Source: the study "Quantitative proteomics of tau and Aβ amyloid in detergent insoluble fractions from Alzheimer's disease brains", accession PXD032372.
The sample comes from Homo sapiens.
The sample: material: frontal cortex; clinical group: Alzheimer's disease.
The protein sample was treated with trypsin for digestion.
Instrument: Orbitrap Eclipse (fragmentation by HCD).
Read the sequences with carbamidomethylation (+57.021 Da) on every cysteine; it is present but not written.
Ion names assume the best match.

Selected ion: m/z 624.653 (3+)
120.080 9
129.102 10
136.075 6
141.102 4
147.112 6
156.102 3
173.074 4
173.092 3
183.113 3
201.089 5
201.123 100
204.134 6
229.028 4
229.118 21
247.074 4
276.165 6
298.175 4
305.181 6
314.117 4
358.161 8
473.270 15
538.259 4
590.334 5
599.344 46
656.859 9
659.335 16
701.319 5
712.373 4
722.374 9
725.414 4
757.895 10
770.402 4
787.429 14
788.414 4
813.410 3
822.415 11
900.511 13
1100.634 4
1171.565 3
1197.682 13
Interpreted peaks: 147.11: y1 | 204.13: y2 | 305.18: y3 | 473.27: y5 | 659.34: y7 | 787.43: y8 | 900.51: y9 | 1100.63: y11 | 1197.68: y12 | 599.34: y12^2 | 656.86: y13^2 | 722.37: y14^2 | 757.90: y15^2 | 822.42: y16^2 | 229.12: b2 | 358.16: b3 | 129.10: y1-H2O | 770.40: y8-NH3 | 590.33: y12-H2O^2 | 813.41: y16-H2O^2 | 201.12: a2 | 173.09: internal AT | 247.07: internal MD | 298.18: internal PSI
Shortlist:
- DIEAMDPSILKGEPATGK (99%)
Formula: C80H134N20O29S; Monoisotopic mass: 1870.9346 Da; Cleavages seen: 13 of 17; Species: Homo sapiens; Precursor neutral mass: 1870.937 Da; Order not fixed by the main ion series: D1-I2, S8-I9, G12-E13, P14-A15